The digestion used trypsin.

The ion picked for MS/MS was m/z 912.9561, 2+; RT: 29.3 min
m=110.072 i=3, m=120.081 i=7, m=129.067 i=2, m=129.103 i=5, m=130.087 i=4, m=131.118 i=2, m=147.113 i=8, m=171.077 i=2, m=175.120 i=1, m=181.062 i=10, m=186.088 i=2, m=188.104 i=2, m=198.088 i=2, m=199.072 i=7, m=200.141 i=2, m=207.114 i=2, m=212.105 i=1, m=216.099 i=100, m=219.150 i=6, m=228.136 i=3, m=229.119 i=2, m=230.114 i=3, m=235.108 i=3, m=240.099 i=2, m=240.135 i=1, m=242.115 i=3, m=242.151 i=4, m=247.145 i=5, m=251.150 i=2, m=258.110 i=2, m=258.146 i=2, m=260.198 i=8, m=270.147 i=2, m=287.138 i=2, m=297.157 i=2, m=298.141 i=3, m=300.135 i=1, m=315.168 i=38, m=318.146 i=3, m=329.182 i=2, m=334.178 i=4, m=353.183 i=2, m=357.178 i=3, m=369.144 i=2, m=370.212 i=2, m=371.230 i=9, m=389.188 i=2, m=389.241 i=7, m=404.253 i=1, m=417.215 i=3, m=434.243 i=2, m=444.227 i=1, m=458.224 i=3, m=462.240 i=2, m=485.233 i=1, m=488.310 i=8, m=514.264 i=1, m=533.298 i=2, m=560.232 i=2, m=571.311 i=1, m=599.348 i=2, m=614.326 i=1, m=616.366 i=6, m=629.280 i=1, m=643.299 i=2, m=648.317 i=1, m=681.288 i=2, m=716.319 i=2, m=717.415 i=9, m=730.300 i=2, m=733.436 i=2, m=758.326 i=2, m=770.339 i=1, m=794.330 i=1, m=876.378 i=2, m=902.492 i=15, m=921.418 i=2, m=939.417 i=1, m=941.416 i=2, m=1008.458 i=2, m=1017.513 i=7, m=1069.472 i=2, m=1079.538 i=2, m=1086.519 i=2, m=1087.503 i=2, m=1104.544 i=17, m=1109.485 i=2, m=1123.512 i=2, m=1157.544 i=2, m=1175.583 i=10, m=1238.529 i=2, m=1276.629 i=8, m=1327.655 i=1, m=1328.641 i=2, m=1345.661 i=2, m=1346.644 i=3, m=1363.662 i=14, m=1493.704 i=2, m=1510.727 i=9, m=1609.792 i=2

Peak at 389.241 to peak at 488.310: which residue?
It works out to 99.069, which fits valine (V) (residue mass 99.068).

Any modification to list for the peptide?
No modifications to list.

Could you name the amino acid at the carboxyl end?
K, lysine.

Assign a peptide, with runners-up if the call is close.
SQVFSTASDGQTQVEIK [0.99]

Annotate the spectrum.
ion	m/z
b2+	216.099
b3+	315.168
y10+	1104.544
y8+	902.492
y13+	1363.662
y11+	1175.583
y6+	717.415
y3-H2O+	371.230
y14+	1510.727
y2+	260.198
y1+	147.113
y4+	488.310
y12+	1276.629
imm F	120.081
y3+	389.241
y9+	1017.513
b2-NH3+	199.072
y5+	616.366
int(VF-CO)	219.150
y1-H2O+	129.103
int(VF)	247.145
y1-NH3+	130.087
int(VFS)	334.178
int(TQVE)	458.224
int(QT)	230.114
int(QV)	228.136
int(FS)	235.108
b3-NH3+	298.141
y13-NH3+	1346.644
int(QVE)	357.178
y15+	1609.792
b4+	462.240
b3-H2O+	297.157
a4+	434.243
int(GQ)	186.088
b2-H2O+	198.088
y5-NH3+	599.348
y13-H2O+	1345.661
a2+	188.104
int(FS-CO)	207.114
int(TQV)	329.182
y14-NH3+	1493.704
int(VE)	229.119
int(QV-CO)	200.141
int(QT-H2O)	212.105
b4-H2O+	444.227

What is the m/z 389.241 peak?
mz=389.241; ion=y3+; description=the last 3 residues (EIK), charge 1+